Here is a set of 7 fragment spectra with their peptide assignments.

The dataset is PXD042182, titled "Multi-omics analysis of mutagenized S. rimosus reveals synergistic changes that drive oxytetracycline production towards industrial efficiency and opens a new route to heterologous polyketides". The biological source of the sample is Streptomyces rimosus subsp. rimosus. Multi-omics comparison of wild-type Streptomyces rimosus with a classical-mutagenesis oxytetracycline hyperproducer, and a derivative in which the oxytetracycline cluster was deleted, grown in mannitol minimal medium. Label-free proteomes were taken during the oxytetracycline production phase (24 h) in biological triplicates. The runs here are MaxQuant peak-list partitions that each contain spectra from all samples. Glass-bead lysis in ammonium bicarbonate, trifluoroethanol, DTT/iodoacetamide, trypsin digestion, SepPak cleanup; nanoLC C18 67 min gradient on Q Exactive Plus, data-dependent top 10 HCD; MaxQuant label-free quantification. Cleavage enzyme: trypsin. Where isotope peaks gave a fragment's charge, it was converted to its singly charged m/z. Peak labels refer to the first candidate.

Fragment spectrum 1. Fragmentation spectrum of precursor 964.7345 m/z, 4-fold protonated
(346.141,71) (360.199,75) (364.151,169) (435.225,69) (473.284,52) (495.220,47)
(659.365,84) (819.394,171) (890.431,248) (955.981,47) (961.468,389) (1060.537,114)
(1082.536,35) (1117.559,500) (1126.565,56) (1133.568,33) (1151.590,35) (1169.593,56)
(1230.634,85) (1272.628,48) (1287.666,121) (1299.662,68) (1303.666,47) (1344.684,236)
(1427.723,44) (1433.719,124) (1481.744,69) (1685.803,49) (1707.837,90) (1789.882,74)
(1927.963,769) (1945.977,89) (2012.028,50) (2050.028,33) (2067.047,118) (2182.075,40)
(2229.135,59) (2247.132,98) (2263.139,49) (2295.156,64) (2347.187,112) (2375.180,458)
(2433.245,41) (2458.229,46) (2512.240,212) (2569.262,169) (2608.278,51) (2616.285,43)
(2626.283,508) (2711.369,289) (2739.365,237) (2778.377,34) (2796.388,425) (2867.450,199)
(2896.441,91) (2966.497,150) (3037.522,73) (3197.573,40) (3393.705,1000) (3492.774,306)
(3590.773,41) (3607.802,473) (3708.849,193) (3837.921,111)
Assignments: b3-H2O = 346.141 | y4 = 360.199 | b3 = 364.151 | int. GTYL = 435.225 | y5 = 473.284 | y6 = 659.365 | y7 = 819.394 | y8 = 890.431 | y19^2+ = 955.981 | y9 = 961.468 | y10 = 1060.537 | y21-H2O^2+ = 1082.536 | y11 = 1117.559 | b11-H2O = 1151.590 | b11 = 1169.593 | y12 = 1230.634 | y13 = 1287.666 | y14 = 1344.684 | y15 = 1481.744 | b17 = 1789.882 | b18-H2O = 1927.963 | b18 = 1945.977 | y20-NH3 = 2050.028 | y20 = 2067.047 | y21 = 2182.075 | b21 = 2247.132 | y22 = 2295.156 | a22 = 2347.187 | b22 = 2375.180 | y23 = 2458.229 | b23 = 2512.240 | b24 = 2569.262 | b25-H2O = 2608.278 | y25 = 2616.285 | b25 = 2626.283 | a26 = 2711.369 | b26 = 2739.365 | b27-H2O = 2778.377 | b27 = 2796.388 | b29 = 2966.497 | b30 = 3037.522 | b31 = 3197.573 | y33 = 3393.705 | y34 = 3492.774 | y35-NH3 = 3590.773 | y35 = 3607.802 | y36 = 3708.849
Likeliest peptide: FTDVPARPVGEAGTYLDRPGFQHGGIGVAAC[Carbamidomethyl]WLGGAR [99%]
Error: +0.7 ppm

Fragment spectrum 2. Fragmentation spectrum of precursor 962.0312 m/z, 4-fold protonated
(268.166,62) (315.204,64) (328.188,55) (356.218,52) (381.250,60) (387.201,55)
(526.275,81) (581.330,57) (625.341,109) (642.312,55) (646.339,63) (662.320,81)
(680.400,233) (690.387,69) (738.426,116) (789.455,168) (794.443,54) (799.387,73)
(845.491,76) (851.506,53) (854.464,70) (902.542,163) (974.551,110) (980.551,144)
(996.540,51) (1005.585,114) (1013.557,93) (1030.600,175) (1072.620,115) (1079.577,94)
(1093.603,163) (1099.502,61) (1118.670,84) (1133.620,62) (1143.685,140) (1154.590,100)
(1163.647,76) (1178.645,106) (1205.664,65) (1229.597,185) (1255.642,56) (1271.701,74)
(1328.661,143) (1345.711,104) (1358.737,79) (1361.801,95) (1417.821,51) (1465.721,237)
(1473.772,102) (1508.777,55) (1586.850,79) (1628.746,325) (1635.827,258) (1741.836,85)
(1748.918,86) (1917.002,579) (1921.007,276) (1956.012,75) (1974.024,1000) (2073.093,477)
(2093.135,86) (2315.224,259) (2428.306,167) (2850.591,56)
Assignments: int. PLG = 268.166 | int. LLE = 356.218 | int. PLGL = 381.250 | y3 = 387.201 | int. PMSPL = 526.275 | int. PMSPLV = 625.341 | b7 = 680.400 | y7 = 799.387 | b12 = 1205.664 | y11 = 1229.597 | y12 = 1328.661 | b14 = 1417.821 | y13 = 1465.721 | y15 = 1635.827 | y16 = 1748.918 | y18 = 1917.002 | y19-H2O = 1956.012 | y19 = 1974.024 | y20 = 2073.093 | y22 = 2315.224 | y23 = 2428.306 | y27 = 2850.591
Likeliest peptide: AVEPLGLPMSPLVLLELVGPAIGLHVSETLHGAFPDR [90%]
Error: -0.1 ppm

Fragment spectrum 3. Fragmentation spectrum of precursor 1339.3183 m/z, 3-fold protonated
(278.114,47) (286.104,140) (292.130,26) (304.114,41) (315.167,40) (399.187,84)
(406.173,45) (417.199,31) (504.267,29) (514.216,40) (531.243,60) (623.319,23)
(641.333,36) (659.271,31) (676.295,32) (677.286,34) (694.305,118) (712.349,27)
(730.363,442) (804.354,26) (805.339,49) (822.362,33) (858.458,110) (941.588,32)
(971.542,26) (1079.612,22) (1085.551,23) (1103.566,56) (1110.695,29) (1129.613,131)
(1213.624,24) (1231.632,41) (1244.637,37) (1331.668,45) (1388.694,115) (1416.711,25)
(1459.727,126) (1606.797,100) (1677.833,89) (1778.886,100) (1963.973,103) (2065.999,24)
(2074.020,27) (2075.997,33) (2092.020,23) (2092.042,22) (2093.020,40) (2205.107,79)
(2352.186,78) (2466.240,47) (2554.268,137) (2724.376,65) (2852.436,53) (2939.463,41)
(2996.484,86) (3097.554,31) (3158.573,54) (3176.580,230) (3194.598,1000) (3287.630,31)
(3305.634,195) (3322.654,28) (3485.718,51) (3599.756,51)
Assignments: int. NY = 278.114 | b3-H2O = 286.104 | int. YQ = 292.130 | b3 = 304.114 | int. SIN = 315.167 | b4-H2O = 399.187 | int. NYQ = 406.173 | b4 = 417.199 | y4 = 504.267 | b5-NH3 = 514.216 | b5 = 531.243 | b6-H2O = 676.295 | b6-NH3 = 677.286 | b6 = 694.305 | y6-H2O = 712.349 | y6 = 730.363 | b7-H2O = 804.354 | b7-NH3 = 805.339 | b7 = 822.362 | y7 = 858.458 | y8 = 971.542 | y10 = 1129.613 | y11 = 1244.637 | y12 = 1331.668 | y13 = 1388.694 | y14 = 1459.727 | y15 = 1606.797 | y16 = 1677.833 | y17 = 1778.886 | y19 = 1963.973 | y20-H2O = 2074.020 | y20 = 2092.020 | y20 isotope = 2093.020 | y21 = 2205.107 | y22 = 2352.186 | y24 = 2554.268 | y26 = 2724.376 | y28 = 2852.436 | y29 = 2939.463 | y30 = 2996.484 | y31 = 3097.554 | y32-H2O = 3176.580 | y32 = 3194.598 | y33-NH3 = 3305.634 | y33 = 3322.654 | y34 = 3485.718 | y35 = 3599.756
Likeliest peptide: DTSINYQPTGSGAGITTFLQGQTAFAGSDSALKPEEVEK [99%]
Error: -0.1 ppm

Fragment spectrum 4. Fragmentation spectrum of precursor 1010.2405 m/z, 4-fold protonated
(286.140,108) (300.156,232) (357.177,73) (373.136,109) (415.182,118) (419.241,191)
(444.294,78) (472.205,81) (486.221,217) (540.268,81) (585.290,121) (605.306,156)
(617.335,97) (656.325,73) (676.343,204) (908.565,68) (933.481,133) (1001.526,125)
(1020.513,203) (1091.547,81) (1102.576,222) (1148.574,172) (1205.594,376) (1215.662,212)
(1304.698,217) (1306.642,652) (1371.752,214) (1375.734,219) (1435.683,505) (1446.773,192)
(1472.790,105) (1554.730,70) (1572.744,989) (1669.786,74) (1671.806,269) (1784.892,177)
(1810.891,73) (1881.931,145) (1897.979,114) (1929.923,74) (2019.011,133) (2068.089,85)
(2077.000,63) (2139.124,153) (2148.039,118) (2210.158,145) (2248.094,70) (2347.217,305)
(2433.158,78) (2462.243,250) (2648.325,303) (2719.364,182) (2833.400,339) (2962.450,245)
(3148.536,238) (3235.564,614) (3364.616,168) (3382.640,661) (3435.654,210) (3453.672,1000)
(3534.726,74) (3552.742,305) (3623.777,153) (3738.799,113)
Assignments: int. DAV = 286.140 | b3 = 300.156 | int. DAVA = 357.177 | b4 = 415.182 | y3 = 419.241 | b5 = 486.221 | b6 = 585.290 | y5 = 605.306 | b7 = 656.325 | y6 = 676.343 | y9 = 933.481 | y10 = 1020.513 | y11 = 1091.547 | y12 = 1148.574 | y14 = 1306.642 | y15 = 1435.683 | y16-H2O = 1554.730 | y16 = 1572.744 | y17 = 1671.806 | y18 = 1784.892 | y19 = 1897.979 | y21 = 2068.089 | y22 = 2139.124 | y23 = 2210.158 | y24 = 2347.217 | y25 = 2462.243 | y26 = 2648.325 | y27 = 2719.364 | y29 = 2962.450 | y30 = 3148.536 | y31 = 3235.564 | y32-H2O = 3364.616 | y32 = 3382.640 | y33-H2O = 3435.654 | y33 = 3453.672 | y34-H2O = 3534.726 | y34 = 3552.742 | y35 = 3623.777 | y36 = 3738.799
Likeliest peptide: GELDAVAFSWENAWDHAAGLLLVHETGGASGTVAGEPFR [99%]
Error: -0.4 ppm

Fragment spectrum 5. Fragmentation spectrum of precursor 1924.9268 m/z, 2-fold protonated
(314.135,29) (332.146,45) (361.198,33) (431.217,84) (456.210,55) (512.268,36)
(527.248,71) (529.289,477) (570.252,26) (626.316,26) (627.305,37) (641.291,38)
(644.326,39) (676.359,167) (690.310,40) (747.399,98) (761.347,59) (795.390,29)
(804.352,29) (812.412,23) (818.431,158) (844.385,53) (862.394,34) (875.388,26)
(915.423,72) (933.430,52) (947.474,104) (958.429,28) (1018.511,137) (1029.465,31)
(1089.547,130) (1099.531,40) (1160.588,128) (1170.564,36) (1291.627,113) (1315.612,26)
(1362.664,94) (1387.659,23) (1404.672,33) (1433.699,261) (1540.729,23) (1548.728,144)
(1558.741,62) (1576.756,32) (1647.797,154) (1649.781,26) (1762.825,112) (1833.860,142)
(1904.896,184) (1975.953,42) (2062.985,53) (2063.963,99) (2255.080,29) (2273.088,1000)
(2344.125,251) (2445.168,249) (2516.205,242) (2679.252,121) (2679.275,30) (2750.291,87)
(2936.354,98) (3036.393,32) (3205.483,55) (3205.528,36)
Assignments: b3-H2O = 314.135 | b3 = 332.146 | y2 = 361.198 | b4 = 431.217 | int. PATGE = 456.210 | b5-H2O = 512.268 | int. PATGEA = 527.248 | y4 = 529.289 | b6-H2O = 626.316 | b6-NH3 = 627.305 | b6 = 644.326 | y5 = 676.359 | y6 = 747.399 | b8-NH3 = 795.390 | b8 = 812.412 | y7 = 818.431 | y8 = 947.474 | y9 = 1018.511 | y10 = 1089.547 | b11 = 1099.531 | y11 = 1160.588 | b12 = 1170.564 | y12 = 1291.627 | b13-H2O = 1315.612 | y13 = 1362.664 | b14 = 1404.672 | y14 = 1433.699 | y15 = 1548.728 | b16-H2O = 1558.741 | b16 = 1576.756 | y16 = 1647.797 | y17 = 1762.825 | y18 = 1833.860 | y19 = 1904.896 | y21 = 2062.985 | y21 isotope = 2063.963 | y23-H2O = 2255.080 | y23 = 2273.088 | y24 = 2344.125 | y25 = 2445.168 | y26 = 2516.205 | y27 = 2679.275 | y33 = 3205.528
Likeliest peptide: TTEVVNPATGEAYATAPLSAAADVDAAMAAAEAAFPAWR [99%]
Error: +0.7 ppm

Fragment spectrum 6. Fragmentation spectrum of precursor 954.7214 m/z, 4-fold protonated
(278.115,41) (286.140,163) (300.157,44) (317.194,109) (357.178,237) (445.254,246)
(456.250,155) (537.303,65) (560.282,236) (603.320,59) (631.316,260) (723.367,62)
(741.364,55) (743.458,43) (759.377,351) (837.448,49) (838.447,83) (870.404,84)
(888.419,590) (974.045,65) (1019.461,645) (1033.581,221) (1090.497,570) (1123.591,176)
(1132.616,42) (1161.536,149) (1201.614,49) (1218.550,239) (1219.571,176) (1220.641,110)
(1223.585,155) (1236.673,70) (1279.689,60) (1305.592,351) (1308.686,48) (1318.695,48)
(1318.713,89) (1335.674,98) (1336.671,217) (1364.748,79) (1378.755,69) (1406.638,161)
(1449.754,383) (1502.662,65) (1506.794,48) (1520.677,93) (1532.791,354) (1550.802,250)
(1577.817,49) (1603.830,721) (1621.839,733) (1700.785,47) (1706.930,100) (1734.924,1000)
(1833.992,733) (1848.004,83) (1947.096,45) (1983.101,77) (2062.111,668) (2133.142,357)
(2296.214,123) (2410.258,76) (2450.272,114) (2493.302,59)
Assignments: int. YN = 278.115 | b3 = 286.140 | int. IDA = 300.157 | y3 = 317.194 | b4 = 357.178 | y4 = 445.254 | b5 = 456.250 | y5 = 560.282 | b6 = 603.320 | y6 = 631.316 | y7-H2O = 741.364 | y7 = 759.377 | y8-H2O = 870.404 | y8 = 888.419 | b18^2+ = 974.045 | y9 = 1019.461 | y10 = 1090.497 | y11 = 1161.536 | y12 = 1218.550 | y12 isotope = 1219.571 | b11 = 1223.585 | y13 = 1305.592 | a12 = 1308.686 | b12 = 1336.671 | y14 = 1406.638 | b13 = 1449.754 | y15-H2O = 1502.662 | y15 = 1520.677 | b14-H2O = 1532.791 | b14 = 1550.802 | b15-H2O = 1603.830 | b15 = 1621.839 | a16 = 1706.930 | b16 = 1734.924 | b17 = 1833.992 | b18 = 1947.096 | b19 = 2062.111 | b20 = 2133.142 | b21 = 2296.214 | b22 = 2410.258 | b23-H2O = 2493.302
Likeliest peptide: DVAAVFPHRDDLLTALVIDAYNTSGAAMEQADQAAR [99%]
Error: -0.5 ppm

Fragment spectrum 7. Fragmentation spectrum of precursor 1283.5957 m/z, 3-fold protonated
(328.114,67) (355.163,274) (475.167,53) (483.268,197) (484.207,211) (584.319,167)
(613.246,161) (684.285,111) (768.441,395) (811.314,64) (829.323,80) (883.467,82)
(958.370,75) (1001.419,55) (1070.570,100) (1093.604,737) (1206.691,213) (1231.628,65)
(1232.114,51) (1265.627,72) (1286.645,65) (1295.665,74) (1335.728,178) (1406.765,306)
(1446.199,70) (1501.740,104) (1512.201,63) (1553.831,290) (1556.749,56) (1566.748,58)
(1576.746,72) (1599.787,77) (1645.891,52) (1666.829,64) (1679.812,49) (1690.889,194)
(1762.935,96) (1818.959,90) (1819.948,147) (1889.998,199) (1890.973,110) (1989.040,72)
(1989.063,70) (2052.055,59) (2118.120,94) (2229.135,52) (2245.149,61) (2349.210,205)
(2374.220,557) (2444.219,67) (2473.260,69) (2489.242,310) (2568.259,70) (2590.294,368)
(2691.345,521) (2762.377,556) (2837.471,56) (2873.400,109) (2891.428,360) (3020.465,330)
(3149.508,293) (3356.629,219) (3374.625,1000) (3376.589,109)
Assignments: b3-H2O = 328.114 | int. EPQ = 355.163 | b4 = 475.167 | y4 = 483.268 | int. EPQE = 484.207 | y5 = 584.319 | int. PQEEE = 613.246 | int. PQEEEA = 684.285 | y7 = 768.441 | b7-H2O = 811.314 | b7 = 829.323 | y8 = 883.467 | b8 = 958.370 | y10 = 1093.604 | y11 = 1206.691 | y25-H2O^2+ = 1286.645 | y25^2+ = 1295.665 | y12 = 1335.728 | y13 = 1406.765 | y28^2+ = 1446.199 | y29-H2O^2+ = 1501.740 | y14 = 1553.831 | y30-NH3^2+ = 1566.748 | y15 = 1690.889 | y17 = 1818.959 | y17 isotope = 1819.948 | y18 = 1889.998 | y18 isotope = 1890.973 | y19 = 1989.063 | y20 = 2118.120 | y21-NH3 = 2229.135 | y23 = 2374.220 | y24 = 2489.242 | y25 = 2590.294 | y26 = 2691.345 | y27 = 2762.377 | y28-H2O = 2873.400 | y28 = 2891.428 | y29 = 3020.465 | y30 = 3149.508 | y32-H2O = 3356.629 | y32 = 3374.625
Likeliest peptide: ETDEPQEEEATTDGAQEVAGAHFAELPLDAITPNPR [99%]
Error: -0.2 ppm